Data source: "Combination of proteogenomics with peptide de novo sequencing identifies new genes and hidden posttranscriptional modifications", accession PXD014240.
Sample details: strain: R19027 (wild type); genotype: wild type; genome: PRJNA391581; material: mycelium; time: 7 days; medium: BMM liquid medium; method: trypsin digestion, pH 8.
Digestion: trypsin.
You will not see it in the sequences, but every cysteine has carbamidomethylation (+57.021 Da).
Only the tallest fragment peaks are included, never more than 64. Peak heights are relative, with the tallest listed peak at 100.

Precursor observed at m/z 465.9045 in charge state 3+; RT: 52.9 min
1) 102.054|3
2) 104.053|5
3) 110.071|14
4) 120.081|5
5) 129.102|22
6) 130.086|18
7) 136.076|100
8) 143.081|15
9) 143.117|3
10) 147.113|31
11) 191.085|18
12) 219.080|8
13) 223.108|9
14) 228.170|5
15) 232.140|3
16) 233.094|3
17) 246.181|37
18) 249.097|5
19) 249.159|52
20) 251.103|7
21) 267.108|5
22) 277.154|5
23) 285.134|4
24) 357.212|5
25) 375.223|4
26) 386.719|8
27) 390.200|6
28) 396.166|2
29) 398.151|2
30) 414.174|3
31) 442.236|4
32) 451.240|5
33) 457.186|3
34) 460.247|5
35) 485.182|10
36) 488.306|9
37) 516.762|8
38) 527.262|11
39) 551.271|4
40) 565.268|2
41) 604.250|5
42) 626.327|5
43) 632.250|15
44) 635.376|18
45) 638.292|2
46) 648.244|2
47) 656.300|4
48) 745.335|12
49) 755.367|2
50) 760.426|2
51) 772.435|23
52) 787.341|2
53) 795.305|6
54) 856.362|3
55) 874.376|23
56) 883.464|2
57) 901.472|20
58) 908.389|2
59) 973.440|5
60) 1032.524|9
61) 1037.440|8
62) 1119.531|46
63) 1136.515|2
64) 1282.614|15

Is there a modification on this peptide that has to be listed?
The answer is no.

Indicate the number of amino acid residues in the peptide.
11 residues in total.

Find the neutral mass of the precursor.
1394.692 Da, the result of (m/z minus 1.00728) times 3.

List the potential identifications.
LYSMEHFLEVK - 0.99

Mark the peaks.
  147.113 y1
  246.181 y2
  375.223 y3
  488.306 y4
  635.376 y5
  772.435 y6
  386.719 y6(2+)
  901.472 y7
  451.240 y7(2+)
  1032.524 y8
  516.762 y8(2+)
  1119.531 y9
  1282.614 y10
  277.154 b2
  908.389 b7
  129.102 y1-H2O
  130.086 y1-NH3
  228.170 y2-H2O
  357.212 y3-H2O
  883.464 y7-H2O
  442.236 y7-H2O(2+)
  551.271 y9-H2O(2+)
  249.159 a2
  191.085 internal SM-CO
  219.080 internal SM
  223.108 internal YS-CO
  249.097 internal EH-H2O
  251.103 internal YS
  267.108 internal EH
  285.134 internal HF
  390.200 internal FLE
  396.166 internal EHF-H2O
  398.151 internal MEH
  414.174 internal EHF
  485.182 internal SMEH
  527.262 internal EHFL
  102.054 E immonium
  104.053 M immonium
  110.071 H immonium
  120.081 F immonium
  136.076 Y immonium

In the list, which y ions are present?
y1, y2, y3, y4, y5, y6, y7, y8, y9 and y10.